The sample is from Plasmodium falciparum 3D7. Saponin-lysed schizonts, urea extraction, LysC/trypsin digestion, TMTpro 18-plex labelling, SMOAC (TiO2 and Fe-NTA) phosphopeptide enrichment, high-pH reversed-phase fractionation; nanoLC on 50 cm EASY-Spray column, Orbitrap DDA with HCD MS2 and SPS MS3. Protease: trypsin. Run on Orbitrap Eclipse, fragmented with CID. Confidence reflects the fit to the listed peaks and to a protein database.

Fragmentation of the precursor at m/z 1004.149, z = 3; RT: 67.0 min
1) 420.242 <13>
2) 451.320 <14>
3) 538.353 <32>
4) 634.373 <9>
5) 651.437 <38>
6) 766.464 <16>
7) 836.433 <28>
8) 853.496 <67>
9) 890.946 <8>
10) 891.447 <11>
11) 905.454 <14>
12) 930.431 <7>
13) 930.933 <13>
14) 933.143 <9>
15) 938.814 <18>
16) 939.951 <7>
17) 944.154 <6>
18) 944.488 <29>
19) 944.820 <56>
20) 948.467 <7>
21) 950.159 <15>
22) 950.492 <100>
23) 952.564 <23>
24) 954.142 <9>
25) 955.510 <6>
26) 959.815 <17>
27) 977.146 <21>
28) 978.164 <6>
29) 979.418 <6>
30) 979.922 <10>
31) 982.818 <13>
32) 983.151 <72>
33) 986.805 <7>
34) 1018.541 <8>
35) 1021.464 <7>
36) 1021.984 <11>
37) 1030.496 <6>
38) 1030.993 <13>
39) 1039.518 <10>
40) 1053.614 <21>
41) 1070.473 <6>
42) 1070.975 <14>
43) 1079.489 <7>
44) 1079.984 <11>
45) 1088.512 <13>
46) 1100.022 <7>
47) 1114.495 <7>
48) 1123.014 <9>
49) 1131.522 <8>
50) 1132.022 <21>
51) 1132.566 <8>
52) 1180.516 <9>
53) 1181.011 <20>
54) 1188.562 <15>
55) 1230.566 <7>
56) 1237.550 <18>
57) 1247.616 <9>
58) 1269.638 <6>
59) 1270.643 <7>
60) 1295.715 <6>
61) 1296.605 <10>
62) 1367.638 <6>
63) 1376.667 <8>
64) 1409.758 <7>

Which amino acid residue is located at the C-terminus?
Lysine [K].

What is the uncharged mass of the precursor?
3009.425 Da. Working: subtract the proton mass 1.00728 from the m/z, then multiply by 3.

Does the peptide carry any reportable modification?
Yes, report a TMTpro tag on the N-terminus, phosphorylation on S6, oxidation on M11 and a TMTpro tag on K21.

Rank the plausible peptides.
[TMTpro]-DTLSDS[Phospho]LNHSM[Oxidation]NNQTVSDISK[TMTpro] [95%]

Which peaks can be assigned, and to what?
451.320 y1
538.353 y2
651.437 y3
766.464 y4
853.496 y5
952.564 y6
1053.614 y7
1295.715 y9
1409.758 y10
890.946 y13^2
420.242 b1
634.373 b3
836.433 b5
1230.566 b8
979.418 b14^2
1180.516 b18^2
905.454 b6-H3PO4
1018.541 b7-H3PO4
1269.638 b9-H3PO4
930.431 b14-H3PO4^2
1030.496 b16-H3PO4^2
1070.473 b16-H2O^2
1131.522 b18-H3PO4^2
982.818 precursor-CH4SO^3
891.447 y13^2 isotope
930.933 b14-H3PO4^2 isotope
979.922 b14^2 isotope
1030.993 b16-H3PO4^2 isotope
1070.975 b16-H2O^2 isotope
1132.022 b18-H3PO4^2 isotope
1181.011 b18^2 isotope
1270.643 b9-H3PO4 isotope

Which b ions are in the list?
b1, b3, b5, b8, b14 and b18.